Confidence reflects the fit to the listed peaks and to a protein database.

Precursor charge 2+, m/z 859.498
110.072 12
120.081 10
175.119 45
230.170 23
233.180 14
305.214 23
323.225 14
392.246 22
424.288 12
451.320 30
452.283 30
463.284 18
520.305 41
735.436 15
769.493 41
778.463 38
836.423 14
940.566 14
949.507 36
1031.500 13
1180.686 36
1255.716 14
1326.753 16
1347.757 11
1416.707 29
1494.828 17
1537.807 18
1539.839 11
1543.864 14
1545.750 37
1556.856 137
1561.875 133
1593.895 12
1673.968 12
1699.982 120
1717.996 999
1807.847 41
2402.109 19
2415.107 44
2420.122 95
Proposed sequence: (tmtpro)-SAGW(ox)NIPIGTLLR [about even, 40%]
Identified fragments: prec 1718.00 | y1 175.12 | b3 520.31 | y7 769.49 | y10-H2O 1180.69 | b6 949.51 | cleaved tag 305.21 | b1 392.25 | b2 463.28 | y12 1326.75 | b5 836.42 | y11 1255.72

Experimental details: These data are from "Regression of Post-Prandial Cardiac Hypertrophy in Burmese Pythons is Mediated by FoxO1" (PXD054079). Sampled organism(s): Python bivittatus. The protein sample was treated with trypsin for digestion. For these measurements the instrument was Q Exactive HF-X. The software merged each recognised isotope cluster into one peak at charge 1.